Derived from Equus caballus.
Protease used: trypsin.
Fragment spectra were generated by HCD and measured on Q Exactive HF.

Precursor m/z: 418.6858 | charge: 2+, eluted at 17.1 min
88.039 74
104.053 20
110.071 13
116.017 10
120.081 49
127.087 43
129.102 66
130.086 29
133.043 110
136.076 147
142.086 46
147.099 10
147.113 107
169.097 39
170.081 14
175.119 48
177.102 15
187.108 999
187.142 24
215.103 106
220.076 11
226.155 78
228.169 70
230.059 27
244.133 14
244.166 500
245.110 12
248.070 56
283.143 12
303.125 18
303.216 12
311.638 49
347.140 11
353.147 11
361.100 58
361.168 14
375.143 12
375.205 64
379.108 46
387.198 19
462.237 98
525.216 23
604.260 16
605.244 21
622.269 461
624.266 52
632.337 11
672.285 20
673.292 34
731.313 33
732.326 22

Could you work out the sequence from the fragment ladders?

The neutral mass of the precursor (m/z 418.6858, 2+) is 835.357 Da.

y series, read from the C-terminus, beginning at water plus a proton (19.018):
y1 147.113: +128.095 = K
y2 244.166: +97.053 = P
y3 375.205: +131.039 = M
y4 462.237: +87.032 = S
y5 622.269: +160.032 = C(+57.02)
MH+ exceeds the last y ion by 214.10, corresponding to possibly D + V

Combined: <gap 214.10>C[Carbamidomethyl]SMPK. These steps give only the mass of each gap.

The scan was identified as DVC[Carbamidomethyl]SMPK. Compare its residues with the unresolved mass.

Gap 214.10 -> DV (214.095)
Its calculated mass is 835.357 Da, and the precursor gives 835.357.

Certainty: high
Assigned peaks:
187.108,a2
244.166,y2
622.269,y5
133.043,C(cam) immonium
147.113,y1
215.103,b2
462.237,y4
226.155,y2-H2O
88.039,a1
129.102,y1-H2O
375.205,y3
361.100,internal C[Carbamidomethyl]SM-H2O
248.070,internal C[Carbamidomethyl]S
311.638,y5++
379.108,internal C[Carbamidomethyl]SM
130.086,y1-NH3
230.059,internal C[Carbamidomethyl]S-H2O
605.244,y5-NH3
104.053,M immonium
303.125,y5-NH3++
604.260,y5-H2O
361.168,y6++
220.076,internal C[Carbamidomethyl]S-CO
347.140,a3